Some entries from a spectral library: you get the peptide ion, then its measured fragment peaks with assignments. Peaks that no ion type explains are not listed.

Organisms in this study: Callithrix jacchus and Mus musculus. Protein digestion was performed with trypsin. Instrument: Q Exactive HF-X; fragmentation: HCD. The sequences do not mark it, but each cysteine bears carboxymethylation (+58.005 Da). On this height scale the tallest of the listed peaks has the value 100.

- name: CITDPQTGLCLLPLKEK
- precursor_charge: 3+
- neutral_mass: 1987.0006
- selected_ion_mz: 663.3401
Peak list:
productMz 147.113; intensity 15; label y1
productMz 247.111; intensity 100; label a2
productMz 275.104; intensity 14; label b2
productMz 276.155; intensity 5; label y2
productMz 327.165; intensity 6; label PQT internal
productMz 339.239; intensity 6; label PLK internal
productMz 614.388; intensity 37; label y5
productMz 727.475; intensity 5; label y6
productMz 749.421; intensity 21; label y13++
productMz 874.357; intensity 8; label b8
productMz 1001.570; intensity 9; label y8
productMz 1171.671; intensity 9; label y10
productMz 1272.731; intensity 11; label y11
Confidence: confident, 99%

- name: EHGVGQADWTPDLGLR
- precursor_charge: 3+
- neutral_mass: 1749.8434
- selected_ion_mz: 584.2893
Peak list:
productMz 158.092; intensity 12; label y1-NH3
productMz 159.091; intensity 66; label imm(W)
productMz 175.119; intensity 76; label y1
productMz 249.098; intensity 13; label b2-H2O
productMz 267.108; intensity 12; label b2
productMz 288.202; intensity 11; label y2
productMz 335.697; intensity 24; label y6++
productMz 458.307; intensity 53; label y4
productMz 573.342; intensity 22; label y5
productMz 590.265; intensity 12; label b6-H2O
productMz 670.387; intensity 100; label y6
productMz 771.437; intensity 18; label y7
productMz 794.345; intensity 28; label b8
Confidence: confident, 99%

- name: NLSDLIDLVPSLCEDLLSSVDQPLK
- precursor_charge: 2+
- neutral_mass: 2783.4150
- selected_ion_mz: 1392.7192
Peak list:
productMz 200.140; intensity 4; label a2
productMz 226.118; intensity 6; label QP internal
productMz 228.134; intensity 8; label b2
productMz 316.150; intensity 4; label LSD internal
productMz 342.201; intensity 4; label DLI internal
productMz 357.253; intensity 5; label y3
productMz 429.234; intensity 4; label LSDL internal
productMz 430.191; intensity 9; label b4
productMz 468.282; intensity 4; label y4-NH3
productMz 485.311; intensity 3; label y4
productMz 515.282; intensity 5; label a5
productMz 526.250; intensity 8; label b5-NH3
productMz 543.275; intensity 14; label b5
productMz 600.339; intensity 4; label y5
productMz 639.336; intensity 7; label b6-NH3
productMz 656.363; intensity 8; label b6
productMz 753.379; intensity 5; label b7-H2O
productMz 754.363; intensity 8; label b7-NH3
productMz 771.387; intensity 14; label b7
productMz 786.438; intensity 5; label y7
productMz 866.464; intensity 3; label b8-H2O
productMz 867.446; intensity 10; label b8-NH3
productMz 873.465; intensity 8; label y8
productMz 884.472; intensity 11; label b8
productMz 965.536; intensity 3; label b9-H2O
productMz 966.522; intensity 6; label b9-NH3
productMz 983.541; intensity 9; label b9
productMz 986.561; intensity 4; label y9
productMz 1099.640; intensity 6; label y10
productMz 1504.716; intensity 5; label y13
productMz 1704.823; intensity 3; label y15
productMz 1783.860; intensity 6; label y16-H2O
productMz 1801.892; intensity 100; label y16
productMz 1900.960; intensity 12; label y17
productMz 2014.041; intensity 3; label y18
productMz 2129.056; intensity 6; label y19
Confidence: confident, 99%